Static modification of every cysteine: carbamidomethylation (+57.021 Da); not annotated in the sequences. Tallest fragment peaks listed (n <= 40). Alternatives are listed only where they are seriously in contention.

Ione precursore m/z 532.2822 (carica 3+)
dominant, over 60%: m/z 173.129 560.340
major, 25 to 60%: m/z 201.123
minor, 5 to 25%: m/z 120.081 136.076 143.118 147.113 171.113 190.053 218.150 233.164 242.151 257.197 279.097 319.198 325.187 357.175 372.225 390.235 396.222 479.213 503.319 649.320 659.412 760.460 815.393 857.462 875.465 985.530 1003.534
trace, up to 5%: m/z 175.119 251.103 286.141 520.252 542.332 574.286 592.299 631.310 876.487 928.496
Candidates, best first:
- TVYDLGADTVGIATAK (firm)
Modifications: none; Molecular formula: C70H115N17O25; Monoisotopic mass: 1593.8250 Da; Matched intensity: 82%; Cleavages seen: 12 of 15; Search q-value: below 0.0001; Source protein: Peptidase A1 domain-containing protein (SMACR_03712, A0A8S8ZYK3); Residues: 380-395; Organism: Sordaria macrospora; Peptide ends: one end was not made by the enzyme; Residues the ladder does not order: T1-V2, Y3-D4, A7-D8
Peak annotations:
- 147.113: y1
- 218.150: y2
- 319.198: y3
- 390.235: y4
- 503.319: y5
- 560.340: y6
- 659.412: y7
- 760.460: y8
- 1003.534: y11
- 201.123: b2
- 479.213: b4
- 592.299: b5
- 649.320: b6
- 372.225: y4-H2O
- 542.332: y6-H2O
- 985.530: y11-H2O
- 574.286: b5-H2O
- 631.310: b6-H2O
- 173.129: a2
- 143.118: int LG-CO
- 171.113: int LG
- 242.151: int LGA
- 251.103: int YD-CO
- 279.097: int YD
- 286.141: int DLG
- 357.175: int DLGA
- 136.076: Imm-Y

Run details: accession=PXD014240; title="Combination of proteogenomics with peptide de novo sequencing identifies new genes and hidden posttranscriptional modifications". The sample comes from Sordaria macrospora. Recorded for this sample: strain: R19027 (wild type); genotype: wild type; genome: PRJNA391581; material: mycelium; time: 7 days; medium: BMM liquid medium; method: trypsin digestion, pH 8. Protease: trypsin.